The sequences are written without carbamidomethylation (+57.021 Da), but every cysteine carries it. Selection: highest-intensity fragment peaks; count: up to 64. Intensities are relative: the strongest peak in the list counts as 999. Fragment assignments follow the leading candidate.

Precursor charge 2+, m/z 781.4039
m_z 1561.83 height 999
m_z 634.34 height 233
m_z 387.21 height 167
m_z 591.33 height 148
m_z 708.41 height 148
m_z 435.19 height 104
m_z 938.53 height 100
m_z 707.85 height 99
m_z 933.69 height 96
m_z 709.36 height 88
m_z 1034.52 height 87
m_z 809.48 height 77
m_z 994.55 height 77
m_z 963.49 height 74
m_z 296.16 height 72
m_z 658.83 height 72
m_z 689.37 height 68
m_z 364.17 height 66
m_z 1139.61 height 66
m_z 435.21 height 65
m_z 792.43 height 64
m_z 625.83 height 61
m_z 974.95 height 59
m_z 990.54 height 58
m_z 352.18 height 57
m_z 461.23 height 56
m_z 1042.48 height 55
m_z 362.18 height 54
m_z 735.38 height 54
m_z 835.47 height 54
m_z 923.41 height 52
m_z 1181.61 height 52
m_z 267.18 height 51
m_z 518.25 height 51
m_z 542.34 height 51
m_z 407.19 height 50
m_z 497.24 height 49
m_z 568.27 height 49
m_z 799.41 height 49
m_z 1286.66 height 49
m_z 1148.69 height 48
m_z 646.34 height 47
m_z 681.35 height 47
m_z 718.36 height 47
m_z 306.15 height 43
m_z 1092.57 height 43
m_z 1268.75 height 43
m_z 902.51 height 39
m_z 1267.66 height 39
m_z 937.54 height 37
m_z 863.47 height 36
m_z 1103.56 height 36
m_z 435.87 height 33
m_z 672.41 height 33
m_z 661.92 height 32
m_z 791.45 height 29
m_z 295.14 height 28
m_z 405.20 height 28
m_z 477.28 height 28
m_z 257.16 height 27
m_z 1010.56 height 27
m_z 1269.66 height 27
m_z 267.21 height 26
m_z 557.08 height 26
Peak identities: 405.20: y3 | 568.27: y4 | 681.35: y5 | 1267.66: y11 | 634.34: y11^2 | 707.85: y12^2 | 295.14: b2 | 994.55: b9 | 1286.66: b11 | 792.43: y6-NH3 | 990.54: y8-H2O | 1092.57: y9-NH3 | 625.83: y11-NH3^2 | 364.17: b3-H2O | 435.21: b4-H2O | 1139.61: b10-H2O
Call: FFSATAQKLYEEK (0.99)
PTMs: none
Mass error: +6.9 ppm
Share of listed intensity explained: 22%
Stretches of unproven order: S3-K8, E12-K13

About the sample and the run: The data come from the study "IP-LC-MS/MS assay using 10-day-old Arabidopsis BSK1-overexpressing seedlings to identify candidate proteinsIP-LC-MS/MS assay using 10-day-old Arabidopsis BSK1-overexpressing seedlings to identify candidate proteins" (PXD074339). Sample organism: Arabidopsis thaliana. Conditions of this sample: material: seedlings; time: 10 days; extract: anti-GFP immunoprecipitation. Protein cleavage by trypsin. The measurements used timsTOF Pro as the mass spectrometer and CID for fragmentation.